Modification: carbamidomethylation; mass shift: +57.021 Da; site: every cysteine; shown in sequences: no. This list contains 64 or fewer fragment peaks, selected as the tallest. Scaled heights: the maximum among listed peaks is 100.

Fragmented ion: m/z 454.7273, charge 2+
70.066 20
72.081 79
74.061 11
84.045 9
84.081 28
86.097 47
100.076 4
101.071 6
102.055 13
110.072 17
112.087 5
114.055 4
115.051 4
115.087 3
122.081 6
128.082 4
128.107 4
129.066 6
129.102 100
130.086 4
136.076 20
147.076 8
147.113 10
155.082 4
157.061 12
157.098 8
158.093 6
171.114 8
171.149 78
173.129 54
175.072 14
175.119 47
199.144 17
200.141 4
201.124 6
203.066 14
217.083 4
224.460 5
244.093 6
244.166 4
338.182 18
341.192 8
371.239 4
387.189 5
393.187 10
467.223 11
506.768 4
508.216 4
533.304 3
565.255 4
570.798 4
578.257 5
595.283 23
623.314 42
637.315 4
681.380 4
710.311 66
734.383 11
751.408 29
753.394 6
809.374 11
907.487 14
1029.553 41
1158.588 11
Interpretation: VVDQYER (very high)
PTMs: none; Chemical formula: C39H61N11O14; Precursor mass error: +0.1 ppm; Share of listed intensity explained: 38%; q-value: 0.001; Protein: Histidine biosynthesis trifunctional protein (HIS4, P00815); Residues: 156-162; Neutral mass: 907.440 Da; Order not shown by the fragments: Y5-E6
Fragment matches: y1 = 175.119, y3 = 467.223, y4 = 595.283, y5 = 710.311, y6 = 809.374, b2 = 199.144, y1-NH3 = 158.093, y4-NH3 = 578.257, a2 = 171.149, immonium V = 72.081, immonium E-H2O = 84.045, immonium Q = 101.071, immonium E = 102.055, immonium R-NH3 = 112.087, immonium Y = 136.076

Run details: The study covers Chlamydomonas reinhardtii and Saccharomyces cerevisiae. Sample conditions: material: cell lysate; medium: full medium with 2% glucose; extract: GFP-Trap co-immunoprecipitation, on-bead tryptic digest. Enzymatic digestion was performed using trypsin. Analysis was carried out on Q Exactive HF. The software merged each recognised isotope cluster into one peak at charge 1.